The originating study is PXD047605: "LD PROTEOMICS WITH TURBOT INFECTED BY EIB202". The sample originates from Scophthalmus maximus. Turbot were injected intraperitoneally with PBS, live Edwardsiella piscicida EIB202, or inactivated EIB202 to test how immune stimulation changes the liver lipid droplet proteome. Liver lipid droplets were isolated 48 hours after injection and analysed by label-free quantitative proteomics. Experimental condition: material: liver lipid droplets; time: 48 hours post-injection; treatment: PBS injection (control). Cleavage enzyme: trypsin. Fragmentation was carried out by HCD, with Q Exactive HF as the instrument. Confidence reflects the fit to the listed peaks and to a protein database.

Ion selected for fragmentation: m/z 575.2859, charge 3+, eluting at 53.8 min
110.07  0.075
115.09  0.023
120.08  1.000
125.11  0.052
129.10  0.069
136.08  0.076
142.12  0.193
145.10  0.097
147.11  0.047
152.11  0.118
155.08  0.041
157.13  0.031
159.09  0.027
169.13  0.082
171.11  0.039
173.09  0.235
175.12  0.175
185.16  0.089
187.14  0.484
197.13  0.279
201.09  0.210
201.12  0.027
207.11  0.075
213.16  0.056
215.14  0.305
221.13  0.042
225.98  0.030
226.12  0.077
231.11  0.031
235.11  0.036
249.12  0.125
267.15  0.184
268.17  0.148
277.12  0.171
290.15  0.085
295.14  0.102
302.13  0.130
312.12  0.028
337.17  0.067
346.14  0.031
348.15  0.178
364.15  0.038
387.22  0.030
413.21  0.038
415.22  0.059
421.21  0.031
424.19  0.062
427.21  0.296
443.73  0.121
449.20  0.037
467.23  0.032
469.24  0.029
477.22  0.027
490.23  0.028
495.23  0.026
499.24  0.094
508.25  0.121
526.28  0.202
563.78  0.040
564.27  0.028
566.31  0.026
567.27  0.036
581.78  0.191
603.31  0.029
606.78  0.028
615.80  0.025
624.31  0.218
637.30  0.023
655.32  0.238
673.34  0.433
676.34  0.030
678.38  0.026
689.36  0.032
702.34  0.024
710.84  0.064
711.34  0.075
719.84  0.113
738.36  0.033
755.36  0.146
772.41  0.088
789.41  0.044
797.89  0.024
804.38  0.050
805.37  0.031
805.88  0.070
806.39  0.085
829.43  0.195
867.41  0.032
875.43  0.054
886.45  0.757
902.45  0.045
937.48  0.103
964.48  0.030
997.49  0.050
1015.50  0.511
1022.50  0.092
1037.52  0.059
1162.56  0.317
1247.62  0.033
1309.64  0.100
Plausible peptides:
* LTAEFFEGGVFVHDR | high, 99%
PTMs: none
Precursor error: -0.4 ppm
Explained intensity: 75%
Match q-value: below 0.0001
Residues whose order the peaks leave open: none
Peak labels: immonium H (110.07), immonium F (120.08), TA-CO internal (145.10), TA-H2O internal (155.08), TA internal (173.09), y1 (175.12), a2 (187.14), b2-H2O (197.13), AE internal (201.09), b2 (215.14), EF-CO internal (249.12), FF-CO internal (267.15), b3-H2O (268.17), EF internal (277.12), y2 (290.15), FF internal (295.14), TAE internal (302.13), y5 2+ (337.17), AEF internal (348.15), a4 (387.22), b4 (415.22), EFF internal (424.19), y3 (427.21), y8 2+ (443.73), TAEF internal (449.20), AEFF internal (495.23), y9-H2O 2+ (499.24), y9 2+ (508.25), y4 (526.28), y10 2+ (581.78), y11 2+ (655.32), y5 (673.34), y12-H2O 2+ (710.84), y12 2+ (719.84), y13 2+ (755.36), y6 (772.41), y14 2+ (805.88), y14 2+ isotope (806.39), y7 (829.43), y8 (886.45), y9-H2O (997.49), y9 (1015.50), y10 (1162.56), y11 (1309.64)
Further peaks fit a co-eluting peptide: FSELPQFADYLHEK [z=3] - y1 (147.11), b2 (235.11), b3 (364.15), y3 (413.21), y5 (689.36), b6 (702.34), y6 (804.38), y8 (1022.50)